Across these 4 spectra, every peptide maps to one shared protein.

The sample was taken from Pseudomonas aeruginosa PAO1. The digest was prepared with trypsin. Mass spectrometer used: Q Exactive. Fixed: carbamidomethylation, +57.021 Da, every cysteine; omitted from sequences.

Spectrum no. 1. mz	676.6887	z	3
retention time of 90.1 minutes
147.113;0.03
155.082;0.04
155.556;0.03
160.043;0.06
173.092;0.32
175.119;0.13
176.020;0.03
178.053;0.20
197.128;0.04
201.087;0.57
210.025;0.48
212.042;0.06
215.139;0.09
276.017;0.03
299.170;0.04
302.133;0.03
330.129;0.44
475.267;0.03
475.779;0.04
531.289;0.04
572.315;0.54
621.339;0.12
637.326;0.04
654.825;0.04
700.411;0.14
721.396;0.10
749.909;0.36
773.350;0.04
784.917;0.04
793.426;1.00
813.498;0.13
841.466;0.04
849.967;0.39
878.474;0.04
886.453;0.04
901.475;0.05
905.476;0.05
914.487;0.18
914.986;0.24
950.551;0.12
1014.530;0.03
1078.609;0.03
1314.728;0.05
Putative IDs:
- AEEISGSLYQHLKPGTAAR (confidence 99%)
Fragment assignments: 175.119 (y1), 475.267 (y5), 572.315 (y6), 700.411 (y7), 813.498 (y8), 950.551 (y9), 475.779 (y9²⁺), 1078.609 (y10), 621.339 (y11²⁺), 721.396 (y13²⁺), 749.909 (y14²⁺), 793.426 (y15²⁺), 849.967 (y16²⁺), 914.487 (y17²⁺), 201.087 (b2), 330.129 (b3), 784.917 (y15-NH3²⁺), 905.476 (y17-H2O²⁺), 173.092 (a2), 302.133 (a3), 1014.530 (p²⁺), 155.082 (internal PG), 914.986 (y17²⁺ isotope)

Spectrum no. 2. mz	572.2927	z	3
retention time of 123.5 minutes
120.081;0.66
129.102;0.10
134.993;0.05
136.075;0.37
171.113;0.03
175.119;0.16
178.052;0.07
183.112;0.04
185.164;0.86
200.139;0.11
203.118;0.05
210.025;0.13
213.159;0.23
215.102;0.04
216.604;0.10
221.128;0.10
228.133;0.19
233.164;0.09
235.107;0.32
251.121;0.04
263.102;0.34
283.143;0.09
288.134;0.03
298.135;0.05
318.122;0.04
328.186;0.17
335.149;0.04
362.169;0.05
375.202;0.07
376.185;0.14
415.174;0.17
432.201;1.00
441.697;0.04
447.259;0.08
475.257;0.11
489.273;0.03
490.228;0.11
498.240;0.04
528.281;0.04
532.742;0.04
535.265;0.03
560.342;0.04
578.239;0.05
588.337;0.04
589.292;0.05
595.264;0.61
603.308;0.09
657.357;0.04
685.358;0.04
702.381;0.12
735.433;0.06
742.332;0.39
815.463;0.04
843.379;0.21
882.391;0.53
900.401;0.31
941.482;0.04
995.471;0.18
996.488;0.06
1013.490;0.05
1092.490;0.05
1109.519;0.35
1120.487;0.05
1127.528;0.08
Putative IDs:
- LVDFINLGTFYPCR (confidence 99%)
Fragment assignments: 175.119 (y1), 335.149 (y2), 432.201 (y3), 216.604 (y3²⁺), 595.264 (y4), 298.135 (y4²⁺), 742.332 (y5), 843.379 (y6), 900.401 (y7), 1013.490 (y8), 1127.528 (y9), 213.159 (b2), 328.186 (b3), 475.257 (b4), 588.337 (b5), 702.381 (b6), 815.463 (b7), 318.122 (y2-NH3), 415.174 (y3-NH3), 578.239 (y4-NH3), 882.391 (y7-H2O), 441.697 (y7-H2O²⁺), 995.471 (y8-H2O), 498.240 (y8-H2O²⁺), 1109.519 (y9-H2O), 685.358 (b6-NH3), 185.164 (a2), 447.259 (a4), 560.342 (a5), 171.113 (internal LG), 200.139 (internal IN-CO), 215.102 (internal VD), 228.133 (internal IN), 235.107 (internal DF-CO), 263.102 (internal DF), 362.169 (internal VDF), 375.202 (internal FIN), 376.185 (internal DFI), 490.228 (internal DFIN), 120.081 (F immonium), 136.075 (Y immonium)

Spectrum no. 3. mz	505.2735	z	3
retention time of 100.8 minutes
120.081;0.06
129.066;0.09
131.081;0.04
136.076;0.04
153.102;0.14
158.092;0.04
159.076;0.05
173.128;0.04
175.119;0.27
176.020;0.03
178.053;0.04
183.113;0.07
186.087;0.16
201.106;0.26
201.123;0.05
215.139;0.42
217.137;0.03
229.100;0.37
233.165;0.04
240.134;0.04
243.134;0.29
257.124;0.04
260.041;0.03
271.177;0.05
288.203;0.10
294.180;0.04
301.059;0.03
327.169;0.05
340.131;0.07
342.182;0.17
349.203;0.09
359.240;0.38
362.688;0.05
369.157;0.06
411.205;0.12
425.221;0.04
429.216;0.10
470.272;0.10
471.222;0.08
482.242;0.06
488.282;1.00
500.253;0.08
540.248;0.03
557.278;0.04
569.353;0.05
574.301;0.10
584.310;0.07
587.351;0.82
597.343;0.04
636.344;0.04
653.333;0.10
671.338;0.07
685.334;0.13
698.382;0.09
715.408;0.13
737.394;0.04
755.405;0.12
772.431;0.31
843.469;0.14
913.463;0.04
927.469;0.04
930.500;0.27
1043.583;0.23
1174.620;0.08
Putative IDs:
- IEPMLSAGQVEALR (confidence 99%)
Fragment assignments: 175.119 (y1), 288.203 (y2), 359.240 (y3), 488.282 (y4), 587.351 (y5), 294.180 (y5²⁺), 715.408 (y6), 772.431 (y7), 843.469 (y8), 930.500 (y9), 1043.583 (y10), 1174.620 (y11), 636.344 (y12²⁺), 243.134 (b2), 584.310 (b5), 671.338 (b6), 158.092 (y1-NH3), 271.177 (y2-NH3), 470.272 (y4-H2O), 698.382 (y6-NH3), 349.203 (y6-H2O²⁺), 755.405 (y7-NH3), 653.333 (b6-H2O), 215.139 (a2), 129.066 (internal AG), 131.081 (internal SA-CO), 159.076 (internal SA), 173.128 (internal LS-CO), 183.113 (internal LS-H2O), 186.087 (internal GQ), 201.106 (internal PM-CO), 201.123 (internal LS), 229.100 (internal PM), 257.124 (internal AGQ), 342.182 (internal PML), 429.216 (internal PMLS), 500.253 (internal PMLSA), 557.278 (internal PMLSAG)

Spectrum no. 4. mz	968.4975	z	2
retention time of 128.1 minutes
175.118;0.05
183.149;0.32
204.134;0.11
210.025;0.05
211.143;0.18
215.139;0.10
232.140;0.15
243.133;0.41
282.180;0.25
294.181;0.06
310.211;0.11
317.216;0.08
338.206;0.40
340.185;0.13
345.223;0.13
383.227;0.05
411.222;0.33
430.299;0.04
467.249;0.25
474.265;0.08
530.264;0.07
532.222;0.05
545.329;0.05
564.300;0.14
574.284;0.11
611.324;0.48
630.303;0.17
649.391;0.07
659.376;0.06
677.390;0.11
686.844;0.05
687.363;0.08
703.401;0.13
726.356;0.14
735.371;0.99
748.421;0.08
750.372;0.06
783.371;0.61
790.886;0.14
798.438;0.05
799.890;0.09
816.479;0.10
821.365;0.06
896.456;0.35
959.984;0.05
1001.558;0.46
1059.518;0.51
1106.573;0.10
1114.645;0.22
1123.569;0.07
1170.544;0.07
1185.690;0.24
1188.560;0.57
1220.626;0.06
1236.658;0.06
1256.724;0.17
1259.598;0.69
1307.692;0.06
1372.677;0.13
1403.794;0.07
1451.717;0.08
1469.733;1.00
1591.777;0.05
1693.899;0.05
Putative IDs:
- [Gln->pyro-Glu]-QLLEPLAEYLGDHEIGR (confidence 99%)
Fragment assignments: 175.118 (y1), 232.140 (y2), 345.223 (y3), 474.265 (y4), 611.324 (y5), 726.356 (y6), 783.371 (y7), 896.456 (y8), 1059.518 (y9), 530.264 (y9²⁺), 1188.560 (y10), 1259.598 (y11), 630.303 (y11²⁺), 1372.677 (y12), 686.844 (y12²⁺), 1469.733 (y13), 735.371 (y13²⁺), 799.890 (y14²⁺), 338.206 (b3), 467.249 (b4), 564.300 (b5), 677.390 (b6), 748.421 (b7), 1170.544 (y10-H2O), 1451.717 (y13-H2O), 790.886 (y14-H2O²⁺), 659.376 (b6-H2O), 310.211 (a3), 649.391 (a6), 959.984 (p-NH3²⁺), 183.149 (internal PL-CO), 211.143 (internal PL), 215.139 (internal LE-CO), 243.133 (internal LE), 282.180 (internal PLA), 340.185 (internal LEP), 411.222 (internal EPLA), 574.284 (internal PLAEY)

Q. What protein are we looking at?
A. L-ornithine N(5)-monooxygenase (pvdA, Q51548).

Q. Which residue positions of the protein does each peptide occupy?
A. LVDFINLGTFYPCR (93-106), IEPMLSAGQVEALR (133-146), QLLEPLAEYLGDHEIGR (362-378), AEEISGSLYQHLKPGTAAR (416-434).

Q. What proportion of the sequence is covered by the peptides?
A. The covered part amounts to 64 of 443 residues (14%).